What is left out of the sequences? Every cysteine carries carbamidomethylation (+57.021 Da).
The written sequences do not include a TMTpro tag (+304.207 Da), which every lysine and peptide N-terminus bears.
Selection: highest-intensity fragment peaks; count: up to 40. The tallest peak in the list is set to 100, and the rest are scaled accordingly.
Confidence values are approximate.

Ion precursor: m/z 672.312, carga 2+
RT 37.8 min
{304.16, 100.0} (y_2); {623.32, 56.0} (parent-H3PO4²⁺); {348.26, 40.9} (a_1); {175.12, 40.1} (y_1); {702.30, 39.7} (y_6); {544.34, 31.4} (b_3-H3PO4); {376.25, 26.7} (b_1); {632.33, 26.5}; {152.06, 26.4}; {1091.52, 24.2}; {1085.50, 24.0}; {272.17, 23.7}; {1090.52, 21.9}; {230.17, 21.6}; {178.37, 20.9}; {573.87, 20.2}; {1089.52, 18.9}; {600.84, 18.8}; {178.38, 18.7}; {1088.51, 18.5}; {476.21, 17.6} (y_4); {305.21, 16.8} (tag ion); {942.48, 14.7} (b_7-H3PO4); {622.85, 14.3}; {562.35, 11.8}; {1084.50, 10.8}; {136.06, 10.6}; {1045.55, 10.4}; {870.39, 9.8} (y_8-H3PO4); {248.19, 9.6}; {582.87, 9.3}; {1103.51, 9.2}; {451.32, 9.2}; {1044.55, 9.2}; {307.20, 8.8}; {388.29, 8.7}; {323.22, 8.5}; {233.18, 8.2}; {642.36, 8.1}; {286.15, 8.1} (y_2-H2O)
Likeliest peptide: AVS(ph)PEGDER
Match confidence: confident
Elemental formula: C46[13C]7H88N13[15N]2O23P | Cleavages seen: 5 of 8 | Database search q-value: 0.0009 | Protein match: Rho GTPase-activating protein 32 (Arhgap32, Q811P8) | Position in protein: 1821-1829 | Organism: Mus musculus | Precursor neutral mass: 1342.609 Da | Order taken from the database: V2-S3, P4-E5, G6-D7

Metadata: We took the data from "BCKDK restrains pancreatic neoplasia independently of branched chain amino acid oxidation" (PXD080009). Sample source (organism): Mus musculus. The sample: material: pancreas tissue; extract: phosphopeptide enrichment (Fe-NTA). Proteins were proteolysed with trypsin. Note that the data were acquired on Orbitrap Fusion Lumos with HCD fragmentation.